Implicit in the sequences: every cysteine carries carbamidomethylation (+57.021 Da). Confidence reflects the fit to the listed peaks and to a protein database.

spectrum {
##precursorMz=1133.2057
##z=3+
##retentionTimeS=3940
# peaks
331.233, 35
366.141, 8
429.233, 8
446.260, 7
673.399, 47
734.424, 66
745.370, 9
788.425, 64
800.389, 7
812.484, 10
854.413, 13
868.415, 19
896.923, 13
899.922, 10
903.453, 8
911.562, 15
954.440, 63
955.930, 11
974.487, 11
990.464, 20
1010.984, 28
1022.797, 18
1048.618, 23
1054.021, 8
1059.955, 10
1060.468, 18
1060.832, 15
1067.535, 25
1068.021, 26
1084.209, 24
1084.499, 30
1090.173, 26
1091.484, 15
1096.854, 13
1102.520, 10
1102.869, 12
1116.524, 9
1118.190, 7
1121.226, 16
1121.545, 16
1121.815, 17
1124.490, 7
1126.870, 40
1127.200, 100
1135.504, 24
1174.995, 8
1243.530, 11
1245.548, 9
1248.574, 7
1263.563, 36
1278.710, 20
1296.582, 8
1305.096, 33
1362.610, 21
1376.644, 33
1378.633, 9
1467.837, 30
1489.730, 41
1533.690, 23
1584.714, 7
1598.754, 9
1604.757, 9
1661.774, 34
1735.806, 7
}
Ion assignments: 331.233 -> y3, 446.260 -> y4, 673.399 -> y6, 788.425 -> y7, 903.453 -> y8, 974.487 -> y9, 1263.563 -> y11, 1376.644 -> y12, 1489.730 -> y13, 745.370 -> y13++, 1604.757 -> y14, 1661.774 -> y15, 899.922 -> y16++, 1059.955 -> y18++, 1174.995 -> y20++, 1243.530 -> y21++, 429.233 -> b4, 1068.021 -> b18++, 1245.548 -> y11-H2O, 1533.690 -> y26-H2O++, 1584.714 -> y27-NH3++, 1296.582 -> b22-H2O++, 1127.200 -> precursor-H2O+++
Plausible peptides:
1) LVTDLTK(+42.01)VHTECCHGDLLECADDRADLAK (more likely than not, 75%)
2) (+42.01)-LVTDLTKVHTECCHGDLLECADDRADLAK (less likely, 5%)
3) something else (less likely, 20%)
Observed mass: 3396.595 Da

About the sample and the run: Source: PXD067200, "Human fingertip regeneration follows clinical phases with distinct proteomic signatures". Sample origin: Homo sapiens. The sample: material: wound fluid; clinical group: fingertip amputation wound; treatment: silicone finger cap. The protease here was trypsin. Acquisition was done on Q Exactive HF.